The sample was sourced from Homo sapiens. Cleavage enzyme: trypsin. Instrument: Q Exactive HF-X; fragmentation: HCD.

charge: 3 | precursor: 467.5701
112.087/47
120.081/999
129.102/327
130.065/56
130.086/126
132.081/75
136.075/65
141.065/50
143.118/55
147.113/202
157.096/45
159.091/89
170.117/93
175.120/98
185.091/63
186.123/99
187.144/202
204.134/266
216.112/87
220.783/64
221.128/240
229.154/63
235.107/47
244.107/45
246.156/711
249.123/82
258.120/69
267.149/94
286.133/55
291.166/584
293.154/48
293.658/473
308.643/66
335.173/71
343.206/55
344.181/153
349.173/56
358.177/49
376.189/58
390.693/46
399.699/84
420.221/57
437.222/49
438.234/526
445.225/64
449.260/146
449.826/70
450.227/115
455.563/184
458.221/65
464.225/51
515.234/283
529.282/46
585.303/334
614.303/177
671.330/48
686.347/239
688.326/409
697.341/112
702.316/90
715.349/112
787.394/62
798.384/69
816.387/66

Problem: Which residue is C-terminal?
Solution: K (lysine).

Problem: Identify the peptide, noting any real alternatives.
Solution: {"GWRDVTTFFSGK": 0.99}

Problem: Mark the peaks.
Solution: 112.087 = imm R-NH3, 120.081 = imm F, 129.102 = y1-H2O, 130.086 = y1-NH3, 147.113 = y1, 159.091 = imm W, 186.123 = y2-H2O, 204.134 = y2, 216.112 = a2, 221.128 = internal-TF-CO, 235.107 = internal-FS, 244.107 = b2, 249.123 = internal-TF, 258.120 = b4 2+, 291.166 = y3, 293.154 = y5 2+, 349.173 = b6-H2O 2+, 358.177 = b6 2+, 399.699 = b7-H2O 2+, 420.221 = y4-H2O, 438.234 = y4, 515.234 = b4, 585.303 = y5, 614.303 = b5, 686.347 = y6, 697.341 = b6-H2O, 715.349 = b6, 787.394 = y7, 798.384 = b7-H2O, 816.387 = b7

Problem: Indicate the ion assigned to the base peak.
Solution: m/z 120.081 corresponds to imm F, i.e. the immonium ion of phenylalanine.

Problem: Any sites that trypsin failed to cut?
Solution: 1: after R3.

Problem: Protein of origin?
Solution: ADP-ribosylation factor GTPase-activating protein 1 (ARFGAP1, Q8N6T3), residues 286 to 297.